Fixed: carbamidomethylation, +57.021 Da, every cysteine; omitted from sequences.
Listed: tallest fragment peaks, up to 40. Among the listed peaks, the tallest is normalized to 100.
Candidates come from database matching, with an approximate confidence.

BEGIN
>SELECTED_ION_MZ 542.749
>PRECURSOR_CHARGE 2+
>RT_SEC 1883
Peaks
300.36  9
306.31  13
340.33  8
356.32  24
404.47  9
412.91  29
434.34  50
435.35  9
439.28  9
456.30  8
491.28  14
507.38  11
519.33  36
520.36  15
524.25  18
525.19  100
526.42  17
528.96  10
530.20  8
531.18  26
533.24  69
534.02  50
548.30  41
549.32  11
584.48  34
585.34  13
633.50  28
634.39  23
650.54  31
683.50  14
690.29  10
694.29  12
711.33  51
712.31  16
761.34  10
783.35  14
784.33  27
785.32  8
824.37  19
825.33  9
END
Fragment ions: 306.31: y2 +MR, 434.34: y4 +GA, 548.30: y5 +N, 711.33: y6 +Y, 824.37: y7 +L, 412.91: y7^2, 694.29: y6-NH3, 519.33: b4-H2O, 690.29: b6-H2O, 761.34: b7-H2O, 356.32: b3-H2O or y6^2, 435.35: y4 M+1, 520.36: b4-H2O M+1, 549.32: y5 M+1, 712.31: y6 M+1, 825.33: y7 M+1
Proposed sequence: EMLYNGAMR (prob. 0.99)
Modifications: none
Chemical formula: C45H73N13O14S2
Explained intensity: 39%
From protein: Inosine-5'-monophosphate dehydrogenase (CHLRE_14g614300v5, A8JAP7)
Observed mass: 1083.483 Da

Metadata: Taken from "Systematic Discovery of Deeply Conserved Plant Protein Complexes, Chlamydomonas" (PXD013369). Biological source: Chlamydomonas reinhardtii. Co-fractionation mass spectrometry (CF-MS) of Chlamydomonas reinhardtii native protein extracts, used to find conserved plant protein complexes. Whole-organism extract of strain UTEX 90 was separated by size exclusion and by ion exchange chromatography. An attempted nuclear extract of the cell-wall-less strain UTEX 2337 was separated by size exclusion. Each fraction was analysed by LC-MS/MS. Sample details: run type: fraction series; material: whole cells; fraction: 50. For digestion, trypsin was used. Peptides were fragmented with CID. Fragment tolerance: 0.5 m/z.